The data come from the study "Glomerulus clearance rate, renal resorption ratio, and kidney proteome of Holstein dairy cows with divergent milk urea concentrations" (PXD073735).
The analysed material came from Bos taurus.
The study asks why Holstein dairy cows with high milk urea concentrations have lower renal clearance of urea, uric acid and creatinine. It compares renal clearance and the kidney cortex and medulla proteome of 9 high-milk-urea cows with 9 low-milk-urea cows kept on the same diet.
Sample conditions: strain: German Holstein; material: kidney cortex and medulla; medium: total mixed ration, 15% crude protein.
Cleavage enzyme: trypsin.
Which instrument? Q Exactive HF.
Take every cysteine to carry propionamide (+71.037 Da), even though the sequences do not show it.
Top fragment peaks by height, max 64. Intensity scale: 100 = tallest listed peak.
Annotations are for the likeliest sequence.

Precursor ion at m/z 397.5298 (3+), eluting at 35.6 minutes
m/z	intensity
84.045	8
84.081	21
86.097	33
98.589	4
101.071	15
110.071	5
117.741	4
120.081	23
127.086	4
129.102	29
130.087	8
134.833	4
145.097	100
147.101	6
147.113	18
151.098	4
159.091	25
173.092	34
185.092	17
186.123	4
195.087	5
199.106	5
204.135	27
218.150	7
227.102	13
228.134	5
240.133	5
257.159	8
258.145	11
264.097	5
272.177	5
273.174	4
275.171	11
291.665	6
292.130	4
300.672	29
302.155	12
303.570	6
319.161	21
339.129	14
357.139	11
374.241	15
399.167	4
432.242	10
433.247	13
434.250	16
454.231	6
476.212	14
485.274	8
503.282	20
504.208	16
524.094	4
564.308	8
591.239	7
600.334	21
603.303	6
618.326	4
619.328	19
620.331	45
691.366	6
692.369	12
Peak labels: 84.045 imm E-H2O; 84.081 imm K-NH3; 101.071 imm Q; 120.081 imm F; 129.102 y1-H2O; 130.087 y1-NH3; 147.113 y1; 185.092 a2; 257.159 y2-H2O; 258.145 y2-NH3; 275.171 y2; 291.665 y5-H2O++; 292.130 internal-SGF; 300.672 y5++; 339.129 b4-H2O; 357.139 b4; 374.241 y3; 454.231 internal-PEVQ; 476.212 a5; 485.274 y4-H2O; 503.282 y4; 504.208 b5; 591.239 b6; 600.334 y5
Interpretation: DPSGFSPEVQK
Probability correct: 90%
Mods: none; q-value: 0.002; Organism: Bos taurus; Precursor neutral mass: 1189.568 Da